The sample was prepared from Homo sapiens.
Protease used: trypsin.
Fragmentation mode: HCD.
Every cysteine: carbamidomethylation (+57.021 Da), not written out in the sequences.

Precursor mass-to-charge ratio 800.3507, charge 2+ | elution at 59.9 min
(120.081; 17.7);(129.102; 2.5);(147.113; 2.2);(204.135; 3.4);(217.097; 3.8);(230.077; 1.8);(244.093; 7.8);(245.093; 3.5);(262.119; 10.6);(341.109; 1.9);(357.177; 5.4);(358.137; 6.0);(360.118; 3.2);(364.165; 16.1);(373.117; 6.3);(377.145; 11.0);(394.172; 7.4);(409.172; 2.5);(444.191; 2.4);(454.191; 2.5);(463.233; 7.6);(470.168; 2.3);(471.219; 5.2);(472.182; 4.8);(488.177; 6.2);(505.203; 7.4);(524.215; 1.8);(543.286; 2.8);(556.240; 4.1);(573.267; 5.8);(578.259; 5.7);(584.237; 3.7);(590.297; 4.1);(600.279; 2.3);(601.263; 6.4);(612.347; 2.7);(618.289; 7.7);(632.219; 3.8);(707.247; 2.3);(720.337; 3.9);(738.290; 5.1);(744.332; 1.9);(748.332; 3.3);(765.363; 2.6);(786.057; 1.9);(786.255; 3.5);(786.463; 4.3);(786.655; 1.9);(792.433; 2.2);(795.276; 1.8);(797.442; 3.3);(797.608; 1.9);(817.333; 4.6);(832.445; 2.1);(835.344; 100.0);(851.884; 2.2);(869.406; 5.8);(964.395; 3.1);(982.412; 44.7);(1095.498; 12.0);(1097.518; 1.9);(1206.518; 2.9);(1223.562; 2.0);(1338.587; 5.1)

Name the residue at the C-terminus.
K, lysine.

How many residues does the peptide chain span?
The peptide is 13 residues long.

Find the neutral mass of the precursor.
1598.687 Da, obtained as 2 × (m/z − 1.00728).

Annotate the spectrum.
147.113 = y1 | 204.135 = y2 | 364.165 = y3 | 463.233 = y4 | 578.259 = y5 | 738.290 = y6 | 835.344 = y7 | 982.412 = y8 | 1095.498 = y9 | 1223.562 = y10 | 1338.587 = y11 | 262.119 = b2 | 377.145 = b3 | 505.203 = b4 | 618.289 = b5 | 765.363 = b6 | 129.102 = y1-H2O | 817.333 = y7-H2O | 409.172 = y7-H2O++ | 964.395 = y8-H2O | 1206.518 = y10-NH3 | 245.093 = b2-NH3 | 360.118 = b3-NH3 | 488.177 = b4-NH3 | 600.279 = b5-H2O | 601.263 = b5-NH3 | 748.332 = b6-NH3 | 590.297 = a5 | 230.077 = int(ND) | 244.093 = int(DQ) | 357.177 = int(DQL) | 358.137 = int(NDQ) | 373.117 = int(PCD) | 471.219 = int(NDQL) | 632.219 = int(PCDVC) | 120.081 = imm. F

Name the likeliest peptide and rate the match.
* FNDQLFPCDVCGK 99%

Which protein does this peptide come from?
Zinc finger protein 827 (ZNF827, Q17R98), residues 812 to 824.

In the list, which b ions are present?
b2, b3, b4, b5 and b6.

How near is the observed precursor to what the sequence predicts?
Error in ppm: +0.7 (calculated m/z 800.3502).